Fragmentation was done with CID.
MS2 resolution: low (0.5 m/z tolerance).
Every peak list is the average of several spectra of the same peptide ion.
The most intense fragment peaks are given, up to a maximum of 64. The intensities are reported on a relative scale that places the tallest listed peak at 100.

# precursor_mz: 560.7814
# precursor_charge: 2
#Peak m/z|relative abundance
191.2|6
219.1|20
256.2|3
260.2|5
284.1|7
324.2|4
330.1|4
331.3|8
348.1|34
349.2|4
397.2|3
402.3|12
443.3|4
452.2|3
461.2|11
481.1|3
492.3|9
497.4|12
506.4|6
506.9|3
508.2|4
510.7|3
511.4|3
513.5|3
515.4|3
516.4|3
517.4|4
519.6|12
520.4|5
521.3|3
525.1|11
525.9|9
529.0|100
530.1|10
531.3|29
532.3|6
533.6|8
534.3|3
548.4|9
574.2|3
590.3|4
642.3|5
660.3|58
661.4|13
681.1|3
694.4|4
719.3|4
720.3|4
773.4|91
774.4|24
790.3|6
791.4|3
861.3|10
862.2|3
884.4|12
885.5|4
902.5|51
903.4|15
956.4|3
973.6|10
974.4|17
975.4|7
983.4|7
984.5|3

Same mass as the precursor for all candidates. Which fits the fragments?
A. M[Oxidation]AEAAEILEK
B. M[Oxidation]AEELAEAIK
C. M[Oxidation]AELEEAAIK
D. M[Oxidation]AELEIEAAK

Final answer: C, M[Oxidation]AELEEAAIK. Matching the b and y ions to the spectrum gives 7 for A, 14 for B, 17 for C and 12 for D.

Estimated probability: 99%
Peak assignments:
191.2,a2
219.1,b2
260.2,y2
330.1,b3-H2O
331.3,y3
348.1,b3
402.3,y4
461.2,b4
531.3,y5
532.3,y5 13C
590.3,b5
642.3,y6-H2O
660.3,y6
661.4,y6 13C
719.3,b6
773.4,y7
774.4,y7 13C
790.3,b7
791.4,b7 13C
861.3,b8
862.2,b8 13C
884.4,y8-H2O
902.5,y8
903.4,y8 13C
973.6,y9
974.4,b9
975.4,b9 13C